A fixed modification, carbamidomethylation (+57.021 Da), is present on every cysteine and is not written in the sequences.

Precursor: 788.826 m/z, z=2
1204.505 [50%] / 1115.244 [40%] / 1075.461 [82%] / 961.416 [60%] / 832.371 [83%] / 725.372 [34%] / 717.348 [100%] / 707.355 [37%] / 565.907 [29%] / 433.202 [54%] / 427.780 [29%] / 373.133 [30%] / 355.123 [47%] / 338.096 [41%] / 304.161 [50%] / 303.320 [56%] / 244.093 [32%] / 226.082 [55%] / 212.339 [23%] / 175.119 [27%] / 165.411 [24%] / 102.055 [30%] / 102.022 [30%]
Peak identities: a1 (102.055); y1 (175.119); b2-18 (226.082); b2 (244.093); y2 (304.161); b3-18 (355.123); b3 (373.133); y3 (433.202); y6 (717.348); y7 (832.371); y8 (961.416); y9 (1075.461); y10 (1204.505)
ID: ENEENEDGNIEER (0.99)
Monoisotopic mass: 1575.6285 Da
Explained intensity: 67%
Bonds covered: 9 of 12
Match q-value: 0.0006
Order not fixed by the main ion series: E1-N2, G8-I10

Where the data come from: Digested with trypsin. Fragmentation used: HCD.